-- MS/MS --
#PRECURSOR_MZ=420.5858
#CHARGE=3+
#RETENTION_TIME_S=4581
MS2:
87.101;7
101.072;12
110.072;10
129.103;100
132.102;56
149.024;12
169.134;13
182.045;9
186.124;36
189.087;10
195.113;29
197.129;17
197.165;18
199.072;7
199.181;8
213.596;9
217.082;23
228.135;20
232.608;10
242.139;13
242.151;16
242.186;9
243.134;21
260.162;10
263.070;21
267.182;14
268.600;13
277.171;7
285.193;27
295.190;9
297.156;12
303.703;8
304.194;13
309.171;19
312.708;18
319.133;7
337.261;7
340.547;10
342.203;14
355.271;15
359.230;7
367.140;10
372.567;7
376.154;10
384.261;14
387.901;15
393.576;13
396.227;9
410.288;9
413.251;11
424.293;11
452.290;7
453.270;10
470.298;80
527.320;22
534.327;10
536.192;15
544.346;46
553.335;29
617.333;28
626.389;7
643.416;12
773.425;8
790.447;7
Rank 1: KLLDM[Oxidation]VGKVQI
Conf.: almost certain
Other possibilities: nothing close
Mods: oxidation on M5; Chemical formula: C56H102N14O16S; Theoretical neutral mass: 1258.7319 Da; Matched intensity: 48%; Cleavages seen: 9 of 10; Protein: GTP-binding protein Rheb (RHEB, Q15382); Location: 102-112; Protein's organism: Homo sapiens; Precursor neutral mass: 1258.736 Da; Residues whose order the peaks leave open: K1-L2
Assignments: 132.102 is y1 +I, 260.162 is y2 +Q, 359.230 is y3 +V, 544.346 is y5 +GK, 643.416 is y6 +V, 790.447 is y7 +M[Oxidation], 242.186 is b2 +KL, 355.271 is b3 +L, 470.298 is b4 +D, 617.333 is b5 +M[Oxidation], 309.171 is b5^2, 773.425 is b7 +VG, 242.151 is y2-H2O, 243.134 is y2-NH3, 342.203 is y3-NH3, 527.320 is y5-NH3, 626.389 is y6-NH3, 337.261 is b3-H2O, 169.134 is b3-H2O^2, 452.290 is b4-H2O, 453.270 is b4-NH3, 553.335 is b5-CH4SO, 285.193 is internal VGK, 376.154 is internal LDM[Oxidation], 384.261 is internal VGKV, 413.251 is internal GKVQ, 101.072 is imm Q

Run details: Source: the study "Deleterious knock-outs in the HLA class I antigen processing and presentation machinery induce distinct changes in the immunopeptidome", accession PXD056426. Species: Homo sapiens. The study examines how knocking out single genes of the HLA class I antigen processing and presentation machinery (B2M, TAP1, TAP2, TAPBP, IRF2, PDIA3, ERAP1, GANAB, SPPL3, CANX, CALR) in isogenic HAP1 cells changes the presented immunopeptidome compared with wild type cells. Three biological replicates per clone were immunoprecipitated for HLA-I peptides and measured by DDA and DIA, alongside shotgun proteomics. Recorded for this sample: strain: HAP1; material: cultured cells; extract: HLA class I immunopeptides (W6/32 immunoprecipitation). The peptides were analyzed without enzymatic digestion. How were the spectra acquired? On Q Exactive HF, using HCD.